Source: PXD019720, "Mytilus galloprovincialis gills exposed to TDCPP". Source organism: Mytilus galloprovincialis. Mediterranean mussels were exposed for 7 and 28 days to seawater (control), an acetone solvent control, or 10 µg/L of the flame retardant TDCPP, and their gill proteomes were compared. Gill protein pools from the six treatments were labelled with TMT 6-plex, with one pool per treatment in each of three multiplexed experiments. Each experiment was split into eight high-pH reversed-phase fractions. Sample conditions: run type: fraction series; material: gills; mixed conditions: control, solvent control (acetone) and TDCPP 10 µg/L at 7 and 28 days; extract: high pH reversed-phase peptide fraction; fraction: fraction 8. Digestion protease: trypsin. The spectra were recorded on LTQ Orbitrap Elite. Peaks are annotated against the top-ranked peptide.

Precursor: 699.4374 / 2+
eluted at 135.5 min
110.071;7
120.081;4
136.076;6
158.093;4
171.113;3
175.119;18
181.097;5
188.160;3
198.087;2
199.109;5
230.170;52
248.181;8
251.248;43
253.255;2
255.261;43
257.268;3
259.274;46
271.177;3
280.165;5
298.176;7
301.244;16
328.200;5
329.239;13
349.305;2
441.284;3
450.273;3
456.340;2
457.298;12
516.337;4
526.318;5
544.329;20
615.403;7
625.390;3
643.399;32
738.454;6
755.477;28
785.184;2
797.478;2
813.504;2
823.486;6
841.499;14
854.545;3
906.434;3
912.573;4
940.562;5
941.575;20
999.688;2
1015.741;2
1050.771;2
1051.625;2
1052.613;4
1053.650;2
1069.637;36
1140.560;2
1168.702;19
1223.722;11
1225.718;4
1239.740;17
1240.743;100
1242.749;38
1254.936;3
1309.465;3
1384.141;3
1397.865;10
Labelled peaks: y1 (175.119); y7 (755.477); y8 (854.545); y9 (941.575); y10 (1069.637); b1 (329.239); b2 (457.298); b3 (544.329); b4 (643.399); b6 (841.499); b7 (940.562); b8 (1053.650); y1-NH3 (158.093); y2-NH3 (271.177); y3-NH3 (328.200); y4-NH3 (441.284); y7-NH3 (738.454); y10-H2O (1051.625); y10-NH3 (1052.613); b3-H2O (526.318); b4-H2O (625.390); b6-H2O (823.486); a1 (301.244); a3 (516.337); a4 (615.403); a6 (813.504); a7 (912.573); precursor (1397.865); internal-VPT-H2O (280.165); internal-VPT (298.176); cleaved tag (230.170)
Candidates, best first:
1. (+229.16)-VQSVPTVLGIR, near certain
Mods: a TMT 6/10/11-plex tag on the N-terminus; Formula: C60[13C]4H113N16[15N]O17; Monoisotopic mass: 1396.8605 Da; Error: -0.2 ppm; Bond coverage: 8 of 10; Neutral mass: 1396.860 Da; Residues the ladder does not order: P5-T6, G9-I10